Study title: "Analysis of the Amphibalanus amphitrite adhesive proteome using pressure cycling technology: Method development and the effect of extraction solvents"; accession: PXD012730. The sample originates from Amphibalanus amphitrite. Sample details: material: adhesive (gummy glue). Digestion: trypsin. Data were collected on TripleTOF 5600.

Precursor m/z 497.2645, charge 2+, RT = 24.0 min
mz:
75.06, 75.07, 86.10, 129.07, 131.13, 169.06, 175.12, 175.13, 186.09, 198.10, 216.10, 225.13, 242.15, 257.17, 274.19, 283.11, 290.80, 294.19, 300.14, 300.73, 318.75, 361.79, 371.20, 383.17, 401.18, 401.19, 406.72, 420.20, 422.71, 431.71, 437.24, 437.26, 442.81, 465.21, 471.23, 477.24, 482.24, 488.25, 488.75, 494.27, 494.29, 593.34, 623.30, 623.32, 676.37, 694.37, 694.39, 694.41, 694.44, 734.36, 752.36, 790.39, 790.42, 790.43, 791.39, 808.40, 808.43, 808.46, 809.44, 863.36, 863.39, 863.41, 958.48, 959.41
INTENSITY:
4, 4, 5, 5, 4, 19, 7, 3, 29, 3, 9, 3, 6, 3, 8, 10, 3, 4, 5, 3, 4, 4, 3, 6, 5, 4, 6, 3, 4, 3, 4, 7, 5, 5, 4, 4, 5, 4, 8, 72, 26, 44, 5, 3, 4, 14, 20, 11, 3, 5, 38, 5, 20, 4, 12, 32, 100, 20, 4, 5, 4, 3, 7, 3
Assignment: GQNTVGYVR
Confidence: 0.99
Cleavages seen: 7 of 8; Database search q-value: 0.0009; Neutral mass: 992.514 Da; Order not shown by the fragments: G1-Q2
Annotated peaks: 169.06 [b2-NH3], 175.12 [y1], 186.09 [b2], 257.17 [y2-NH3], 274.19 [y2], 283.11 [b3-NH3], 300.14 [b3], 383.17 [b4-H2O], 401.18 [b4], 437.24 [y3], 477.24 [y4-NH3], 482.24 [b5-H2O], 488.25 [p-H2O 2+], 488.75 [p-NH3 2+], 494.27 [y4], 593.34 [y5], 676.37 [y6-H2O], 694.39 [y6], 790.42 [y7-H2O], 791.39 [y7-NH3], 808.43 [y7], 809.44 [y7 iso1]